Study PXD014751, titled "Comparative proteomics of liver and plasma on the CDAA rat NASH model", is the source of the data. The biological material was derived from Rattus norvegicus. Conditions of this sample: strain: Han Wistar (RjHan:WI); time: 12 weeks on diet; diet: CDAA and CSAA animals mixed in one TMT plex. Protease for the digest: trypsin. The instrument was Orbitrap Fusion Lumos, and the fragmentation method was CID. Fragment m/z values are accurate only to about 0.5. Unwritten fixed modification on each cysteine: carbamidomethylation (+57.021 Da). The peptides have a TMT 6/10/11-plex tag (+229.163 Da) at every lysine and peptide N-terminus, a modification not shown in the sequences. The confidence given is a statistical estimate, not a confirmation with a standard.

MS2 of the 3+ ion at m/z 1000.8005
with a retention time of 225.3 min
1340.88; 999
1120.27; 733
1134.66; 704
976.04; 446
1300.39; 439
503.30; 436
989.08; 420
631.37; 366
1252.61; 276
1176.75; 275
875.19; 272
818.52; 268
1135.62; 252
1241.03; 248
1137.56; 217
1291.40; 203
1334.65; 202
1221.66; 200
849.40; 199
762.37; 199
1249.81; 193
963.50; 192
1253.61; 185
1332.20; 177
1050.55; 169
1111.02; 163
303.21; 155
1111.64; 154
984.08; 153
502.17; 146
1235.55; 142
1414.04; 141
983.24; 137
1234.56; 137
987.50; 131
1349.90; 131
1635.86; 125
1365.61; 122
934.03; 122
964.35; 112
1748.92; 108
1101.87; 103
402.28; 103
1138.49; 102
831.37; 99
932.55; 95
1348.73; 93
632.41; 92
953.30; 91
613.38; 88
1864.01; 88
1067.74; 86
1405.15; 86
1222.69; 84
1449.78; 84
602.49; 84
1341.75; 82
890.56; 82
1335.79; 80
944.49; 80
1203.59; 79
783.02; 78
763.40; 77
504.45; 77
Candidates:
1. LLEDGDDFSLN[+0.9840]DALDSSNSMQTVQR (fairly high)
PTMs: deamidation on N11
Molecular formula: C121[13C]4H199N32[15N]O50S
Precursor mass error: -2.4 ppm
Share of listed intensity explained: 82%
Bond coverage: 18 of 24
Source protein: Keratin, type I cytoskeletal 18 (Krt18, Q5BJY9)
Protein positions: 376-400
Taxon: Rattus norvegicus
Neutral mass: 2999.380 Da
Residues whose order the peaks leave open: L1-D7
Ions assigned: y2 (303.21) | y3 (402.28) | y4 (503.30) | y4 isotope (504.45) | y5-H2O (613.38) | y5 (631.37) | y5 isotope (632.41) | y6 (762.37) | y6 isotope (763.40) | b12 2+ (783.02) | b13 2+ (818.52) | y7-H2O (831.37) | y7 (849.40) | b14 2+ (875.19) | y16 2+ (890.56) | b15 2+ (932.55) | y17 2+ (934.03) | y8 (963.50) | y8 isotope (964.35) | b16 2+ (976.04) | b7 (987.50) | y9 (1050.55) | b18-H2O 2+ (1067.74) | b19-H2O 2+ (1111.02) | b19 2+ (1120.27) | b8 (1134.66) | b8 isotope (1135.62) | y10 (1137.56) | y10 isotope (1138.49) | b20-H2O 2+ (1176.75) | b9-H2O (1203.59) | b9 (1221.66) | b9 isotope (1222.69) | y11-H2O (1234.56) | y11-NH3 (1235.55) | b21 2+ (1249.81) | y11 (1252.61) | y11 isotope (1253.61) | b22 2+ (1300.39) | b10 (1334.65) | b10 isotope (1335.79) | b23-H2O 2+ (1340.88) | b23 2+ (1349.90) | y12 (1365.61) | b24 2+ (1414.04) | b11 (1449.78) | b13 (1635.86) | b14 (1748.92) | b15 (1864.01)